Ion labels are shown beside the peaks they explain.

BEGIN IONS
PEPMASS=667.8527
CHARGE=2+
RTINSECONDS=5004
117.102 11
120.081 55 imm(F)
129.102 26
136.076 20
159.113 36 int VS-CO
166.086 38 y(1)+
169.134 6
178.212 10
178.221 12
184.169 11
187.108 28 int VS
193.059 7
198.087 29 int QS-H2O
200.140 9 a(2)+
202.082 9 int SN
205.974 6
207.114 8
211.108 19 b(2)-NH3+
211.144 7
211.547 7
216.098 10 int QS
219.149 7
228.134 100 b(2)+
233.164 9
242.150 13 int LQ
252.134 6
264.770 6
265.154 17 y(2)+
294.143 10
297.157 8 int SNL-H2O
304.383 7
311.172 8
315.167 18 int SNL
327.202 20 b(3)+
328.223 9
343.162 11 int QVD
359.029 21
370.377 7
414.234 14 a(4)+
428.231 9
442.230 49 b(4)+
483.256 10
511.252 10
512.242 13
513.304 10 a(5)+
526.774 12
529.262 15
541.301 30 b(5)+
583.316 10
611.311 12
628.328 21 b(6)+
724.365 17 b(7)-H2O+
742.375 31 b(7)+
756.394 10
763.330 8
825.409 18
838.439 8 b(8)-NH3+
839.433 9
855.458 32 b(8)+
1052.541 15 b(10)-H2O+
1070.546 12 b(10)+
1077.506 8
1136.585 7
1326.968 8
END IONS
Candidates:
  VQVDVSNLQSVF - confident
PTMs: none | Formula: C59H95N15O20 | Calculated mass: 1333.6878 Da | Error: +2.3 ppm | Explained intensity: 64% | Protein match: 3-keto-steroid reductase/17-beta-hydroxysteroid dehydrogenase 7 (HSD17B7, P56937) | Taxon: Homo sapiens

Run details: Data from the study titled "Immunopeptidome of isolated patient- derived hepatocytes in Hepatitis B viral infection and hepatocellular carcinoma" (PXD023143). Organism(s): Homo sapiens. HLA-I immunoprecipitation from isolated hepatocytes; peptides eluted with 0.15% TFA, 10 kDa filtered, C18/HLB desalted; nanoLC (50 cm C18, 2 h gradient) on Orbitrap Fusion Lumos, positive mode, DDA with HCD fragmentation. Recorded for this sample: extract: HLA-I bound peptides (immunoprecipitation). Data were acquired on peptides that had not been treated with a protease. Fragmentation by HCD; spectra measured on Orbitrap Fusion Lumos.